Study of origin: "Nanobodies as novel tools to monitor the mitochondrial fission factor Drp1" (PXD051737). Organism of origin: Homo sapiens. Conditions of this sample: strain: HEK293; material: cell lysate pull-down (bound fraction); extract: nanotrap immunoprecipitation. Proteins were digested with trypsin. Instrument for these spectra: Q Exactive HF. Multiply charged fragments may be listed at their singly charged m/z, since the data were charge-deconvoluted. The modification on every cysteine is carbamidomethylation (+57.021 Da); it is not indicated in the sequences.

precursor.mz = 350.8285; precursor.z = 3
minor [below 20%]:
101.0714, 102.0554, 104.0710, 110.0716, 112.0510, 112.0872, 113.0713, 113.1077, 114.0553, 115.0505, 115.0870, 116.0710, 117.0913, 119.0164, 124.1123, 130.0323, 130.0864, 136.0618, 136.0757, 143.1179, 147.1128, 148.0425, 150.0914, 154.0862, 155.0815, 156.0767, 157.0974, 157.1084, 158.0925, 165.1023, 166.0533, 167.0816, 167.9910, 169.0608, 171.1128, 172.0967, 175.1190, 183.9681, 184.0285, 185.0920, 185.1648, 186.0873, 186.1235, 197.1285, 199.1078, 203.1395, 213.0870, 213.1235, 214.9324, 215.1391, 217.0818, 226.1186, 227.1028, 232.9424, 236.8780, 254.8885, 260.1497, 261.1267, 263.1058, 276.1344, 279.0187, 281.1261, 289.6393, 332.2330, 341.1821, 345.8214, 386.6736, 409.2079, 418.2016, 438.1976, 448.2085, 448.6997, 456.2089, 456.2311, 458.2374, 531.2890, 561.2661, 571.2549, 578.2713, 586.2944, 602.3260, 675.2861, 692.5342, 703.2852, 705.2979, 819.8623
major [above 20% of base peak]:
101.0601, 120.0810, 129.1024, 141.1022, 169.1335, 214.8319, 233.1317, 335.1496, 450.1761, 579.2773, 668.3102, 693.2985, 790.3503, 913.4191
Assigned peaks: 175.1190 (y1), 335.1496 (y2), 450.1761 (y3), 578.2713 (y4), 289.6393 (y4++), 693.2985 (y5), 790.3503 (y6), 261.1267 (b2), 157.1084 (y1-H2O), 158.0925 (y1-NH3), 281.1261 (y4-NH3++), 675.2861 (y5-H2O), 386.6736 (y6-H2O++), 197.1285 (b2-CH4SO), 409.2079 (b4-CH4SO), 233.1317 (a2), 341.1821 (int(PDK)), 456.2089 (int(PDKD)), 112.0872 (imm(R-NH3))
Call: M[Oxidation]LPDKDCR
Chance of being right: 99%
Not ruled out: none close
Mods: oxidation on M1
Elemental formula: C41H71N13O15S2
Theoretical neutral mass: 1049.4634 Da
Precursor error: +0.3 ppm
Matched intensity: 40%
Backbone bonds with an ion: 6 of 7
Protein: Cofilin-1 (CFL1, P23528)
Observed mass: 1049.464 Da